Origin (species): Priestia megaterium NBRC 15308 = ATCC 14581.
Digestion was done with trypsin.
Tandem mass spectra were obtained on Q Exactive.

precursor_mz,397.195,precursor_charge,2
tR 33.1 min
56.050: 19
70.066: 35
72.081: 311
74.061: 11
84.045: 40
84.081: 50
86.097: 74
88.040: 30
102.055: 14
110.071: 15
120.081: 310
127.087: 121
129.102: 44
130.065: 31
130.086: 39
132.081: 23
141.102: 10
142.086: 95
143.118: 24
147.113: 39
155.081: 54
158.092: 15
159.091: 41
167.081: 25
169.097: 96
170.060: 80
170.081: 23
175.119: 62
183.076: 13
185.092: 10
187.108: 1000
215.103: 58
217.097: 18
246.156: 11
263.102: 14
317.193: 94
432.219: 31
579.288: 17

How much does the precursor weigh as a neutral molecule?
792.375 Da, obtained as 2 × (m/z − 1.00728).

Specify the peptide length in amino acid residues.
Length: 7 residues.

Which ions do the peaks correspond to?
72.081 [immonium V]; 88.040 [a1+]; 120.081 [immonium F]; 158.092 [y1-NH3+]; 175.119 [y1+]; 187.108 [a2+]; 215.103 [b2+]; 246.156 [y2+]; 263.102 [int FD]; 317.193 [y3+]; 432.219 [y4+]; 579.288 [y5+]

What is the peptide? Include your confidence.
1) DVFDAAR: firm, 99%

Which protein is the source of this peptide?
Glucokinase (glcK, A0A0B6AI52), residues 225 to 231.